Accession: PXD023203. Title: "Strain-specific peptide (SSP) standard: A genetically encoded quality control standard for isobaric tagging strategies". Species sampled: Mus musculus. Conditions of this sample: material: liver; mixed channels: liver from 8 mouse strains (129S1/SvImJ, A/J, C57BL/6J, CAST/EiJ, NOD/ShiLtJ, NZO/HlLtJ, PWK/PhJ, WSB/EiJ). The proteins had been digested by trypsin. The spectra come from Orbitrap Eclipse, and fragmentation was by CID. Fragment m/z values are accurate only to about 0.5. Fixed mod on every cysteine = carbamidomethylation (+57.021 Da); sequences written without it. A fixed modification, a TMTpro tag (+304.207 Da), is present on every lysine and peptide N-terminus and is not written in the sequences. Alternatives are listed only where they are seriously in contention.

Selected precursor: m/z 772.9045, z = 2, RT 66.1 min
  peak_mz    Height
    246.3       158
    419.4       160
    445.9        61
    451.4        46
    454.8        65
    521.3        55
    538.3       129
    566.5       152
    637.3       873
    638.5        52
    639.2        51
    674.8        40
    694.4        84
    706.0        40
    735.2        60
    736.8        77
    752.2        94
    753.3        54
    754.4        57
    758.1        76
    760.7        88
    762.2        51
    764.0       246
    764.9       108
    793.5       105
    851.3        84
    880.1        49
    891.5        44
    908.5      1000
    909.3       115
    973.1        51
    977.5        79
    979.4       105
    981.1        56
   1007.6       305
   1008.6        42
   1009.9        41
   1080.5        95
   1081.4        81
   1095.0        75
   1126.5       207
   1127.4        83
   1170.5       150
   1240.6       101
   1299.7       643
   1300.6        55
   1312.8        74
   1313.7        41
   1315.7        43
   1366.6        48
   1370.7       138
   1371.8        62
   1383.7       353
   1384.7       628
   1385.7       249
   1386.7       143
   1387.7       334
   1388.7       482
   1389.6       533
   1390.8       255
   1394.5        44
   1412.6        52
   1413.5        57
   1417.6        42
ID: NFQVDVYEAR (prob. 99%)
Modifications: only the fixed ones | Formula: C63[13C]7H106N16[15N]2O21 | Theoretical neutral mass: 1543.7955 Da | Mass error: -0.7 ppm | Explained intensity: 51% | Bonds covered: 9 of 9 | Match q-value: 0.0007 | Taxon: Mus musculus | Precursor neutral mass: 1543.794 Da | Residues the ladder does not order: none
Peak annotations:
  246.3 y2
  419.4 b1
  521.3 y4-NH3
  538.3 y4 or a2
  566.5 b2
  637.3 y5
  694.4 b3
  752.2 y6
  753.3 y6+i
  764.0 precursor-H2O²⁺
  793.5 b4
  851.3 y7
  891.5 b5-NH3
  908.5 b5
  909.3 b5+i
  979.4 y8
  1007.6 b6
  1008.6 b6+i
  1126.5 y9
  1127.4 y9+i
  1170.5 b7
  1299.7 b8
  1300.6 b8+i
  1370.7 b9
  1371.8 b9+i